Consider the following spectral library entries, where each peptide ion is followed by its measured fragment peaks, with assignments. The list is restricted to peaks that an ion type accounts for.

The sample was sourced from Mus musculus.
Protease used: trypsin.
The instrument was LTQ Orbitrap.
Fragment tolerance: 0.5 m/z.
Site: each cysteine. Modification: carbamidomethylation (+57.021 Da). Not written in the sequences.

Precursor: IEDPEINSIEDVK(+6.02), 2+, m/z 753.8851
243.16 56 b2
252.32 69 y2
358.17 209 b3
496.45 81 y4
575.46 306 y10^2
609.50 53 y5
632.95 482 y11^2
696.49 144 y6
697.47 297 b6
744.62 122 precursor-H2O^2
810.34 432 y7
898.43 57 b8
923.58 145 y8
1011.59 27 b9
1052.79 37 y9
1140.52 26 b10
1149.79 999 y10
1255.60 173 b11
1264.85 567 y11
1354.59 84 b12
Confidence: near certain